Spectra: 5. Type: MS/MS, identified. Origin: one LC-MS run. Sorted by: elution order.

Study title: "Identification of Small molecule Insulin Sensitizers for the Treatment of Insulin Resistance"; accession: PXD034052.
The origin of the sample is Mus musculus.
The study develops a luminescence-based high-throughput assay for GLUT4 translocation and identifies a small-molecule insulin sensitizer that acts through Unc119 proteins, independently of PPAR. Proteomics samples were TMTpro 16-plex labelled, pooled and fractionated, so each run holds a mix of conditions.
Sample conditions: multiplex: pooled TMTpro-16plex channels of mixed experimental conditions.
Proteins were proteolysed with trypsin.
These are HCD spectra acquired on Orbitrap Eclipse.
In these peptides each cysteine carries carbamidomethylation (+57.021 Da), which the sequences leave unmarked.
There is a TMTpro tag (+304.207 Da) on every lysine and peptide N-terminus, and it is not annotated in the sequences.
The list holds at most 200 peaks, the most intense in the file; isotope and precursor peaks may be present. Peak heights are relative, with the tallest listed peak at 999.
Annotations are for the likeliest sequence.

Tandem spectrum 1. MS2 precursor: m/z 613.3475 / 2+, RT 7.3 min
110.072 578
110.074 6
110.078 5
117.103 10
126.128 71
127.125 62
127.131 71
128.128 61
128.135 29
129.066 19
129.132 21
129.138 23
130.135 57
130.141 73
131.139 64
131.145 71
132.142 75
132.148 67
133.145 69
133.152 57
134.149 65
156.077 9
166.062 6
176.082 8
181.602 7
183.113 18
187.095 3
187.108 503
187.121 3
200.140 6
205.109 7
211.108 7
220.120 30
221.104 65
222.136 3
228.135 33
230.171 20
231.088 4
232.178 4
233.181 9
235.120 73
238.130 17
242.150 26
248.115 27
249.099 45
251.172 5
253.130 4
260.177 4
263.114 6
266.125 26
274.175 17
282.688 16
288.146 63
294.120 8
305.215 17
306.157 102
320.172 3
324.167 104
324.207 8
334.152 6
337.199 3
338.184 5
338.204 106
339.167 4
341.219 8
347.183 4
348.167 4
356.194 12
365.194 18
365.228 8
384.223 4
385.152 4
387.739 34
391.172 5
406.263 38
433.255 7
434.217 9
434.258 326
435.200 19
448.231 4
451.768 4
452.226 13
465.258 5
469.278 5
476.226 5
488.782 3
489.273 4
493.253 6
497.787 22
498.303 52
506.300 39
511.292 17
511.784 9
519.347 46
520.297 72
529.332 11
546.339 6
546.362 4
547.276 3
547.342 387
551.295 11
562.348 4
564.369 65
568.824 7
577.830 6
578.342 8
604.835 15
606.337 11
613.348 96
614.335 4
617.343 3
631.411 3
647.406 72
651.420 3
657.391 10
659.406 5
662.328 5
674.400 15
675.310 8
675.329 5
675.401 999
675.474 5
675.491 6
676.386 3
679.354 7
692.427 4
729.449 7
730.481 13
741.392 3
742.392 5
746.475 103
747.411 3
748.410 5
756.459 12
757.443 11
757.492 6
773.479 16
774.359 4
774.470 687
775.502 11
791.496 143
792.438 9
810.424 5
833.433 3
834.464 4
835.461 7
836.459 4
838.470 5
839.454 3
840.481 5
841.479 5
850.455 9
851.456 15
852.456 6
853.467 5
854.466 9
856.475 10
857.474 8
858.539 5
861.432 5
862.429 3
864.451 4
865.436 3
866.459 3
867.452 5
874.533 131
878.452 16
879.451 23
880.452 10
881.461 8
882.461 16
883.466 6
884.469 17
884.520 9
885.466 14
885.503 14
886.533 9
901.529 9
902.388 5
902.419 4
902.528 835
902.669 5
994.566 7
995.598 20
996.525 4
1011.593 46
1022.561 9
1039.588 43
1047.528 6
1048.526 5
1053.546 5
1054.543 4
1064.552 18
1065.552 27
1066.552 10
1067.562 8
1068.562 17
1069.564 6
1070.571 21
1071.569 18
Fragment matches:
* 187.108 = y(2)
* 324.167 = y(3)
* 452.226 = y(4)
* 551.295 = y(5)
* 679.354 = y(6)
* 792.438 = y(7)
* 434.258 = b(1)
* 547.342 = b(2)
* 675.401 = b(3)
* 774.470 = b(4)
* 902.528 = b(5)
* 1039.588 = b(6)
* 520.297 = b(6)^2
* 568.824 = b(7)^2
* 306.157 = y(3)-H2O
* 434.217 = y(4)-H2O
* 435.200 = y(4)-NH3
* 662.328 = y(6)-NH3
* 529.332 = b(2)-H2O
* 657.391 = b(3)-H2O
* 756.459 = b(4)-H2O
* 757.443 = b(4)-NH3
* 884.520 = b(5)-H2O
* 885.503 = b(5)-NH3
* 1022.561 = b(6)-NH3
* 511.292 = b(6)-H2O^2
* 511.784 = b(6)-NH3^2
* 406.263 = a(1)
* 519.347 = a(2)
* 647.406 = a(3)
* 746.475 = a(4)
* 874.533 = a(5)
* 1011.593 = a(6)
* 604.835 = precursor-NH3^2
* 613.348 = precursor^2
* 200.140 = int. QV-CO
* 228.135 = int. QV
* 235.120 = int. HP
* 238.130 = int. QH-CO
* 242.150 = int. IQ
* 266.125 = int. QH
* 341.219 = int. IQV
* 356.194 = int. QVQ
* 365.194 = int. VQH
* 469.278 = int. IQVQ
* 493.253 = int. QVQH
* 110.072 = imm. H
* 305.215 = whole tag
* 126.128 = tag reporter
* 127.125 = tag reporter
* 127.131 = tag reporter
* 128.128 = tag reporter
* 128.135 = tag reporter
* 129.132 = tag reporter
* 129.138 = tag reporter
* 130.135 = tag reporter
* 130.141 = tag reporter
* 131.139 = tag reporter
* 131.145 = tag reporter
* 132.142 = tag reporter
* 132.148 = tag reporter
* 133.145 = tag reporter
* 133.152 = tag reporter
* 134.149 = tag reporter
Top hit: EIQVQHPA
Conf.: secure
Also possible: nothing close

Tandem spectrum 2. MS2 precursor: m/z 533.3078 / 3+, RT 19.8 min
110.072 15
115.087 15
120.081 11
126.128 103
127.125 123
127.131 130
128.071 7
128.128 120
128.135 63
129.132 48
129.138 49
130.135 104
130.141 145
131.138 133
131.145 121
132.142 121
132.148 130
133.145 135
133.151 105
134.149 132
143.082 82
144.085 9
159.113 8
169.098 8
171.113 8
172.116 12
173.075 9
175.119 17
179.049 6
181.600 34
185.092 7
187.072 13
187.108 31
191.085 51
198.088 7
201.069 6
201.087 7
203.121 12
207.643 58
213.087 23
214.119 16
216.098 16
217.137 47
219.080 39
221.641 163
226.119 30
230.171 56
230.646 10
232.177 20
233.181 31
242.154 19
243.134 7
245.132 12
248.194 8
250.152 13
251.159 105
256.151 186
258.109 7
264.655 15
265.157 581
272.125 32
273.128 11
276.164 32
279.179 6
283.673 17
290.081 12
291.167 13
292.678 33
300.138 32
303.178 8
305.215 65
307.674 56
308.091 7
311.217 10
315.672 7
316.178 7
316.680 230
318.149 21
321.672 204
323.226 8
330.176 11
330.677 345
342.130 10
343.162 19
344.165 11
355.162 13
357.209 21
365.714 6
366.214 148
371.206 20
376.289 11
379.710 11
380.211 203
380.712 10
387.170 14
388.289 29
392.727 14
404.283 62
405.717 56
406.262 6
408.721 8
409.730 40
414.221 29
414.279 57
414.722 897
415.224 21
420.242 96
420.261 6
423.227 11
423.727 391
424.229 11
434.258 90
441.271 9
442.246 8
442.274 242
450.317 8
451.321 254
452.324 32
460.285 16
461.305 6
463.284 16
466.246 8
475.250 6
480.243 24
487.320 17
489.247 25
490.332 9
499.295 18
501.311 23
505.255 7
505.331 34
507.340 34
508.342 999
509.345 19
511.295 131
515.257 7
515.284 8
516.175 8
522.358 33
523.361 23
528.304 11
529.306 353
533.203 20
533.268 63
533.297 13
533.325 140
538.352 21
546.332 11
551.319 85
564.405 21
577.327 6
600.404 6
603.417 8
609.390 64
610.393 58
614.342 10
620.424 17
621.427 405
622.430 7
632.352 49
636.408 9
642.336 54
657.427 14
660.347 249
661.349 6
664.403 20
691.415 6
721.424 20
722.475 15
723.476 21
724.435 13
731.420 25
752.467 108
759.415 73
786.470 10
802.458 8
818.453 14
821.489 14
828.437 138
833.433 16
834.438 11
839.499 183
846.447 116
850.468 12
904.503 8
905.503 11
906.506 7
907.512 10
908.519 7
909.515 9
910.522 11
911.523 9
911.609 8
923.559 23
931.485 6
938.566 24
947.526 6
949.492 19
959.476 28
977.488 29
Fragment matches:
* 451.321 = y(1)
* 508.342 = y(2)
* 621.427 = y(3)
* 311.217 = y(3)^2
* 752.467 = y(4)
* 839.499 = y(5)
* 938.566 = y(6)
* 357.209 = y(7)^3
* 442.274 = b(1)
* 221.641 = b(1)^2
* 529.306 = b(2)
* 265.157 = b(2)^2
* 660.347 = b(3)
* 330.677 = b(3)^2
* 759.415 = b(4)
* 380.211 = b(4)^2
* 846.447 = b(5)
* 423.727 = b(5)^2
* 977.488 = b(6)
* 489.247 = b(6)^2
* 490.332 = y(2)-H2O
* 603.417 = y(3)-H2O
* 821.489 = y(5)-H2O
* 511.295 = b(2)-H2O
* 256.151 = b(2)-H2O^2
* 642.336 = b(3)-H2O
* 321.672 = b(3)-H2O^2
* 371.206 = b(4)-H2O^2
* 828.437 = b(5)-H2O
* 414.722 = b(5)-H2O^2
* 959.476 = b(6)-H2O
* 480.243 = b(6)-H2O^2
* 414.279 = a(1)
* 501.311 = a(2)
* 632.352 = a(3)
* 731.420 = a(4)
* 818.453 = a(5)
* 949.492 = a(6)
* 159.113 = int. VS-CO
* 169.098 = int. VS-H2O
* 171.113 = int. LG
* 187.108 = int. VS
* 191.085 = int. SM-CO
* 201.069 = int. SM-H2O
* 217.137 = int. ML-CO
* 219.080 = int. SM
* 245.132 = int. ML
* 300.138 = int. SMV-H2O
* 318.149 = int. SMV
* 110.072 = imm. H
* 305.215 = whole tag
* 126.128 = tag reporter
* 127.125 = tag reporter
* 127.131 = tag reporter
* 128.128 = tag reporter
* 128.135 = tag reporter
* 129.132 = tag reporter
* 129.138 = tag reporter
* 130.135 = tag reporter
* 130.141 = tag reporter
* 131.138 = tag reporter
* 131.145 = tag reporter
* 132.142 = tag reporter
* 132.148 = tag reporter
* 133.145 = tag reporter
* 133.151 = tag reporter
* 134.149 = tag reporter
* 380.712 = b(4)^2 isotope
* 415.224 = b(5)-H2O^2 isotope
* 424.229 = b(5)^2 isotope
* 452.324 = y(1) isotope
* 509.345 = y(2) isotope
* 622.430 = y(3) isotope
* 661.349 = b(3) isotope
Top hit: HSMVSMLGK
Conf.: secure
Also possible: nothing close

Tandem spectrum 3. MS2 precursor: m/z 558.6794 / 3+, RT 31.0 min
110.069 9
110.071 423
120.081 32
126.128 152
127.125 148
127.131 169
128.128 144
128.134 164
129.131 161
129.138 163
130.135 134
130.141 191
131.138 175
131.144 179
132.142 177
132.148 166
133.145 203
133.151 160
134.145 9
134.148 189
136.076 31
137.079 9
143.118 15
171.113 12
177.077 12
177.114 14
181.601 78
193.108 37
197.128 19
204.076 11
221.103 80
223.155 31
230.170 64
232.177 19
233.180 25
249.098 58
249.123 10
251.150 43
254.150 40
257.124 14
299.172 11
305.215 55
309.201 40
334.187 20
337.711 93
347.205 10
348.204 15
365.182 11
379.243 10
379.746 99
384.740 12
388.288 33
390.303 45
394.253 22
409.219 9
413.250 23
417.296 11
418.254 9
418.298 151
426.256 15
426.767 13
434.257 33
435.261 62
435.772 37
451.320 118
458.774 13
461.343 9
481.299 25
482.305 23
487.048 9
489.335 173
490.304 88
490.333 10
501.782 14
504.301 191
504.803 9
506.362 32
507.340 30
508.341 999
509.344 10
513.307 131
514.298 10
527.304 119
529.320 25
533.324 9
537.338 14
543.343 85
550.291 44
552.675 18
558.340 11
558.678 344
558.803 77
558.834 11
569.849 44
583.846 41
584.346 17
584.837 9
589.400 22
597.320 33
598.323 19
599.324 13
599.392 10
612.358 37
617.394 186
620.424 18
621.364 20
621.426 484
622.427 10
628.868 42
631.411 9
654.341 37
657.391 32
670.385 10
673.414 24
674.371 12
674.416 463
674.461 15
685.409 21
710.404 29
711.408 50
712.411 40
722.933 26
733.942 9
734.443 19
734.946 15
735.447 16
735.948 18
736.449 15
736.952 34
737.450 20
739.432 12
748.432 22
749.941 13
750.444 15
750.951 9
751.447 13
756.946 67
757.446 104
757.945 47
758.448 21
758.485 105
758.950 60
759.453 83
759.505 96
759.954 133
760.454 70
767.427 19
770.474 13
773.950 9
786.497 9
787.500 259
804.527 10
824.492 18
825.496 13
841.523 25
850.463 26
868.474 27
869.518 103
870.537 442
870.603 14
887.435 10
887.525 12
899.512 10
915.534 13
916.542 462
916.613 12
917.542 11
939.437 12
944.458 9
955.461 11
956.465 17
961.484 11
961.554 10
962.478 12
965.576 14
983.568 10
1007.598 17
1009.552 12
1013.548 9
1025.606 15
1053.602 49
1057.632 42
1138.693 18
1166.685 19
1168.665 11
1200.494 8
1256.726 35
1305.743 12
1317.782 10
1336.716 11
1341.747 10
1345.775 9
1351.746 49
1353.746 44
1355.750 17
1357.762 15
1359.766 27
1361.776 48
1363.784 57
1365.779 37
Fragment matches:
* 451.320 = y(1)
* 508.341 = y(2)
* 621.426 = y(3)
* 758.485 = y(4)
* 379.746 = y(4)^2
* 887.525 = y(5)
* 1057.632 = y(7)
* 529.320 = y(7)^2
* 1256.726 = y(9)
* 628.868 = y(9)^2
* 418.298 = b(1)
* 489.335 = b(2)
* 617.394 = b(3)
* 674.416 = b(4)
* 787.500 = b(5)
* 916.542 = b(6)
* 1053.602 = b(7)
* 527.304 = b(7)^2
* 1166.685 = b(8)
* 583.846 = b(8)^2
* 612.358 = b(9)^2
* 490.333 = y(2)-H2O
* 869.518 = y(5)-H2O
* 435.261 = y(5)-H2O^2
* 1168.665 = y(8)-NH3
* 584.837 = y(8)-NH3^2
* 657.391 = b(4)-NH3
* 770.474 = b(5)-NH3
* 899.512 = b(6)-NH3
* 390.303 = a(1)
* 461.343 = a(2)
* 589.400 = a(3)
* 759.505 = a(5)
* 1025.606 = a(7)
* 1138.693 = a(8)
* 552.675 = precursor-H2O^3
* 558.678 = precursor^3
* 143.118 = int. GL-CO
* 171.113 = int. GL
* 223.155 = int. HL-CO
* 251.150 = int. HL
* 257.124 = int. AQG
* 299.172 = int. QGL
* 110.071 = imm. H
* 305.215 = whole tag
* 126.128 = tag reporter
* 127.125 = tag reporter
* 127.131 = tag reporter
* 128.128 = tag reporter
* 128.134 = tag reporter
* 129.131 = tag reporter
* 129.138 = tag reporter
* 130.135 = tag reporter
* 130.141 = tag reporter
* 131.138 = tag reporter
* 131.144 = tag reporter
* 132.142 = tag reporter
* 132.148 = tag reporter
* 133.145 = tag reporter
* 133.151 = tag reporter
* 134.145 = tag reporter
* 134.148 = tag reporter
* 509.344 = y(2) isotope
* 584.346 = b(8)^2 isotope
* 622.427 = y(3) isotope
* 917.542 = b(6) isotope
Top hit: LAQGLT(fo)HLGK
Conf.: probable
Also possible: nothing close

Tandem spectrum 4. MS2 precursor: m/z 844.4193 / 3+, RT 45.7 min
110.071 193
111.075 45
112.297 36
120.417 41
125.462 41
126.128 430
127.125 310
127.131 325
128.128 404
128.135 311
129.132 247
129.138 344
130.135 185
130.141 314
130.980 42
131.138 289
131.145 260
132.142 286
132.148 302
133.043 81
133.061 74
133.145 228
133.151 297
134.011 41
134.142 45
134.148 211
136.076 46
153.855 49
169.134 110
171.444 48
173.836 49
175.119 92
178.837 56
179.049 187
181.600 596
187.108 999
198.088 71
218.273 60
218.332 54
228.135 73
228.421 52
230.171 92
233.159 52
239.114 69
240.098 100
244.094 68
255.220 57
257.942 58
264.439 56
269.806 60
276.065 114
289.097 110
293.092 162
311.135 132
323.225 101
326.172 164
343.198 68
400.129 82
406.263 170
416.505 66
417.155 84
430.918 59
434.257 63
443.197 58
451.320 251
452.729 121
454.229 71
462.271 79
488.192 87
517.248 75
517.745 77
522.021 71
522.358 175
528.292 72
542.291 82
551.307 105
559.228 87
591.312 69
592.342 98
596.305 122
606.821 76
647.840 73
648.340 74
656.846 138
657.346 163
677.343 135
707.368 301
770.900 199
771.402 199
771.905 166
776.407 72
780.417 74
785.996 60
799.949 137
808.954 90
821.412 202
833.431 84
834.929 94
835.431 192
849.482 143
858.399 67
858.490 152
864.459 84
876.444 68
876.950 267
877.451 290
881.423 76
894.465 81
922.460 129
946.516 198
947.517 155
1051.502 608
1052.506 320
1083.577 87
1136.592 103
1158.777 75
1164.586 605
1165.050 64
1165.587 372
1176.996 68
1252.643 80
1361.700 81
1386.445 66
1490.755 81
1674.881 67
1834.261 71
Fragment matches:
* 179.049 = y(1)
* 293.092 = y(2)
* 434.257 = b(1)
* 677.343 = b(3)
* 776.407 = b(4)
* 833.431 = b(5)
* 946.516 = b(6)
* 1083.577 = b(7)
* 542.291 = b(7)^2
* 656.846 = b(9)^2
* 770.900 = b(11)^2
* 834.929 = b(12)^2
* 276.065 = y(2)-NH3
* 647.840 = b(9)-H2O^2
* 876.444 = b(13)-H2O^2
* 406.263 = a(1)
* 343.198 = int. QTL
* 110.071 = imm. H
* 133.043 = imm. C(cam)
* 126.128 = tag reporter
* 127.125 = tag reporter
* 127.131 = tag reporter
* 128.128 = tag reporter
* 128.135 = tag reporter
* 129.132 = tag reporter
* 129.138 = tag reporter
* 130.135 = tag reporter
* 130.141 = tag reporter
* 131.138 = tag reporter
* 131.145 = tag reporter
* 132.142 = tag reporter
* 132.148 = tag reporter
* 133.145 = tag reporter
* 133.151 = tag reporter
* 134.142 = tag reporter
* 134.148 = tag reporter
* 111.075 = imm. H isotope
* 648.340 = b(9)-H2O^2 isotope
* 657.346 = b(9)^2 isotope
* 771.402 = b(11)^2 isotope
* 771.905 = b(11)^2 2nd isotope
* 947.517 = b(6) isotope
Top hit: EENVGLHQTLDQTLNELNC
Conf.: secure
Also possible: nothing close

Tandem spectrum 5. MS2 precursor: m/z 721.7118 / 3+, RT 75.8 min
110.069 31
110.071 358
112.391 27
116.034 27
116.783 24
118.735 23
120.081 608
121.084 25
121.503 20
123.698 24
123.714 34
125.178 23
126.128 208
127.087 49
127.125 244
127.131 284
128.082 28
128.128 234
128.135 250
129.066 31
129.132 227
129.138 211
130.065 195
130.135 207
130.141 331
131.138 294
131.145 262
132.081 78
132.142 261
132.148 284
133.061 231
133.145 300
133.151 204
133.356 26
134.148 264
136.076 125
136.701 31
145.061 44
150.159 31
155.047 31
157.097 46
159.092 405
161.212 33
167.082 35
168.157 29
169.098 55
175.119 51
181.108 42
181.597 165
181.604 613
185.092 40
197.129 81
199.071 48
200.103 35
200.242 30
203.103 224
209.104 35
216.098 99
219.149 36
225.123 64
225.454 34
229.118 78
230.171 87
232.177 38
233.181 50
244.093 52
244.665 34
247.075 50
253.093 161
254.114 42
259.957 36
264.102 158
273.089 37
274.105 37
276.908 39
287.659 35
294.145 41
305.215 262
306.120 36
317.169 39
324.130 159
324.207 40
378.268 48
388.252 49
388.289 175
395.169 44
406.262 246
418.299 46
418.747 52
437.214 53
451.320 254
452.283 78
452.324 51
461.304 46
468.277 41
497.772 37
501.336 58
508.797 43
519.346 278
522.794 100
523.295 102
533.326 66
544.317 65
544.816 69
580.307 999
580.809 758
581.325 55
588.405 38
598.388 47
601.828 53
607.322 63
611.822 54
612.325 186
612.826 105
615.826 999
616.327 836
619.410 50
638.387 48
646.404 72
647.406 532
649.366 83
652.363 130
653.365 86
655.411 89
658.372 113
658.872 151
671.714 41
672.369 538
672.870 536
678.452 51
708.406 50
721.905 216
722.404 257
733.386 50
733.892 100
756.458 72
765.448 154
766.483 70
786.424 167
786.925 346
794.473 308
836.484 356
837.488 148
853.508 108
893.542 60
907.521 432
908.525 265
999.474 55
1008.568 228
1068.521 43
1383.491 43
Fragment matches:
* 264.102 = y(2)
* 452.283 = b(1)
* 581.325 = b(2)
* 652.363 = b(3)
* 765.448 = b(4)
* 836.484 = b(5)
* 907.521 = b(6)
* 522.794 = b(7)^2
* 580.307 = b(8)^2
* 615.826 = b(9)^2
* 672.369 = b(10)^2
* 786.424 = b(12)^2
* 116.034 = y(1)-NH3
* 247.075 = y(2)-NH3
* 216.098 = int. SGA
* 324.130 = int. AHD
* 395.169 = int. AAHD
* 437.214 = int. HDAL
* 110.071 = imm. H
* 120.081 = imm. F
* 305.215 = whole tag
* 126.128 = tag reporter
* 127.125 = tag reporter
* 127.131 = tag reporter
* 128.128 = tag reporter
* 128.135 = tag reporter
* 129.132 = tag reporter
* 129.138 = tag reporter
* 130.135 = tag reporter
* 130.141 = tag reporter
* 131.138 = tag reporter
* 131.145 = tag reporter
* 132.142 = tag reporter
* 132.148 = tag reporter
* 133.145 = tag reporter
* 133.151 = tag reporter
* 134.148 = tag reporter
* 121.084 = imm. F isotope
* 523.295 = b(7)^2 isotope
* 580.809 = b(8)^2 isotope
* 616.327 = b(9)^2 isotope
* 653.365 = b(3) isotope
* 672.870 = b(10)^2 isotope
* 837.488 = b(5) isotope
* 908.525 = b(6) isotope
Top hit: FEALAAHDALVELSGAMN
Conf.: secure
Also possible: nothing close